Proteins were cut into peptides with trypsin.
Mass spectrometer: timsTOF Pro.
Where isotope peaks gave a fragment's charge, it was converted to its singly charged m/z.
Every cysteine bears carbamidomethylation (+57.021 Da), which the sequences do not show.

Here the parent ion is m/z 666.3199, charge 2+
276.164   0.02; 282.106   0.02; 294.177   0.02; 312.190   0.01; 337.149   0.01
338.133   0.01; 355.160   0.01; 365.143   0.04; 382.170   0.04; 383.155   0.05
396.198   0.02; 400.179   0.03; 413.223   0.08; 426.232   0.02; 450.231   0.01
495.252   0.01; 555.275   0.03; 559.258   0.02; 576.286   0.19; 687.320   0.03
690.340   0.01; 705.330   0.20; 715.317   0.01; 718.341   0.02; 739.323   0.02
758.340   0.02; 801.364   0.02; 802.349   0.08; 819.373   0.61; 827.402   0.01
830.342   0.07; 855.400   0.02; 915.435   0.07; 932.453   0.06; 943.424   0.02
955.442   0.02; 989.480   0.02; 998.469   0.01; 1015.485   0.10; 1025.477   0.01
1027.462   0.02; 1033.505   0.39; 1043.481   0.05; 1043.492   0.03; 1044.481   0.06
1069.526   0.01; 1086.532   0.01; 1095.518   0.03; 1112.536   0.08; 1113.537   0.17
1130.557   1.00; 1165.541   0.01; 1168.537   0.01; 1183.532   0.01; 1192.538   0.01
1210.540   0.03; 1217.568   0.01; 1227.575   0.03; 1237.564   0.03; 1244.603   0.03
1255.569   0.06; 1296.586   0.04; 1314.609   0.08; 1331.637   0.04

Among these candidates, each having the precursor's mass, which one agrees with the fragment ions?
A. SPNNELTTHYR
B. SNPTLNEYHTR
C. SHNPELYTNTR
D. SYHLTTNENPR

SNPTLNEYHTR, option B. b and y ions matched in the spectrum: 3 for A, 10 for B, 2 for C and 1 for D.

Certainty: 99%
Annotated peaks:
y2 276.164
b3-NH3 282.106
int(PTL) 312.190
b4-H2O 382.170
b4-NH3 383.155
y3-NH3 396.198
b4 400.179
y3 413.223
int(NPTL) 426.232
b5-H2O 495.252
int(PTLNE) 555.275
y4-NH3 559.258
y4 576.286
y5-H2O 687.320
y5 705.330
int(PTLNEY) 718.341
b7-NH3 739.323
y6-H2O 801.364
y6-NH3 802.349
y6 819.373
y7-NH3 915.435
y7 932.453
y8-H2O 1015.485
y8 1033.505
y9-H2O 1112.536
y9-NH3 1113.537
y9 1130.557
y10-NH3 1227.575
y10 1244.603
prec 1331.637